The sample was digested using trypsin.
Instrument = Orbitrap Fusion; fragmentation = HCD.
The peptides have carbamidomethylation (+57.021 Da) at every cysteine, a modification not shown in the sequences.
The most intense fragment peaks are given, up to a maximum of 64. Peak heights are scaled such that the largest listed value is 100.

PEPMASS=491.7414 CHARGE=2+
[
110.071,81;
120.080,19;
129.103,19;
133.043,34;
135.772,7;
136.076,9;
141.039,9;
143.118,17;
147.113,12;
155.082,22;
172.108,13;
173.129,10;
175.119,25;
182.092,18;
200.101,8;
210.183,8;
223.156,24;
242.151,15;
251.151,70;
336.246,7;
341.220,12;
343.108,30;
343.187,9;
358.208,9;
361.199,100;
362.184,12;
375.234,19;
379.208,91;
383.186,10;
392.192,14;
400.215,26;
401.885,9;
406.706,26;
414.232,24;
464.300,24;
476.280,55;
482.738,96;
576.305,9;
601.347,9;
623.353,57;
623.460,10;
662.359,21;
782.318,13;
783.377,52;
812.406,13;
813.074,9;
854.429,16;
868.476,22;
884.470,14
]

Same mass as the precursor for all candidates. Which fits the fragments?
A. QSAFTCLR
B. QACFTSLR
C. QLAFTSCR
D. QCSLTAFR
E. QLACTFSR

Option: B; peptide: QACFTSLR.

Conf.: high
Assigned peaks:
120.080  imm(F)
133.043  imm(C(cam))
172.108  a2
175.119  y1
182.092  b2-H2O
200.101  b2
343.108  b3-NH3
358.208  y3-NH3
375.234  y3
383.186  y6-H2O²⁺
392.192  y6²⁺
476.280  y4
482.738  parent-H2O²⁺
623.353  y5
783.377  y6
854.429  y7